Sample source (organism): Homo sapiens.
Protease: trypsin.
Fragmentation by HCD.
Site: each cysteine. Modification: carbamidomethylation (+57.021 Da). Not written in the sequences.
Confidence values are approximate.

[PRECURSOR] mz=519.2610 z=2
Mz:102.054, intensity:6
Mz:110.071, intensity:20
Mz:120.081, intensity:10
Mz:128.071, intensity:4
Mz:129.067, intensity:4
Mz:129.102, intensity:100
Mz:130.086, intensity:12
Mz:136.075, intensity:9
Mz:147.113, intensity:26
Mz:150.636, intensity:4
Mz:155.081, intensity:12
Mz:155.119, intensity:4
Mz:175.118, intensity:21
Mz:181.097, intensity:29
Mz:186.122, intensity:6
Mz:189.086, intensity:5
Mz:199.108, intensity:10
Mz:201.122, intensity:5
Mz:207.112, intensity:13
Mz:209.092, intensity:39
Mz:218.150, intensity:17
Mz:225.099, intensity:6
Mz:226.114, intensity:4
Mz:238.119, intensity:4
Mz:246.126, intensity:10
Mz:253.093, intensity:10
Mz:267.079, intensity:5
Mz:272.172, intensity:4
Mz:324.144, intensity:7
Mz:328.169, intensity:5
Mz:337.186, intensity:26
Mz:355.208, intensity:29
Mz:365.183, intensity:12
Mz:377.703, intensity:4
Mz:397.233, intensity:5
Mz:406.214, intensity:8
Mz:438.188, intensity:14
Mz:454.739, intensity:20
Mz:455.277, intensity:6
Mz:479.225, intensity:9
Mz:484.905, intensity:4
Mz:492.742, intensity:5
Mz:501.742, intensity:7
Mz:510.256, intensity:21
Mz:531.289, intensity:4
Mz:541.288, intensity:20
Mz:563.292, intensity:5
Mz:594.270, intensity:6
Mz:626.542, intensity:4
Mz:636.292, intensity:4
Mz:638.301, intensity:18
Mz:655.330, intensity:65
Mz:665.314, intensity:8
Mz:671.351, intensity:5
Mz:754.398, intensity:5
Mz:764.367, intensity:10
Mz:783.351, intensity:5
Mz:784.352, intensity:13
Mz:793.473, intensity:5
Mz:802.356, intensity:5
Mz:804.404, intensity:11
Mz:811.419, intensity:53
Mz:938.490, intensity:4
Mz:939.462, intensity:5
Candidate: EPGVNWHAK, firm
Molecular formula: C47H68N14O13
Calculated mass: 1036.5090 Da
Matched intensity: 65%
Cleavages seen: 8 of 8
Source protein: Opioid growth factor receptor (OGFR, Q9NZT2)
Protein positions: 139-147
Neutral mass: 1036.507 Da
Fragment ions: a1 102.054 | immonium H 110.071 | y1-H2O 129.102 | y1-NH3 130.086 | y1 147.113 | int. PG 155.081 | a2 199.108 | y2-NH3 201.122 | b2-H2O 209.092 | y2 218.150 | int. WH 324.144 | y5++ 328.169 | y3 355.208 | b4-H2O 365.183 | y6++ 377.703 | y7++ 406.214 | int. NWH 438.188 | y8++ 454.739 | b5-H2O 479.225 | parent-H2O++ 510.256 | y4 541.288 | y5-NH3 638.301 | y5 655.330 | y6 754.398 | b7-H2O 802.356 | y7 811.419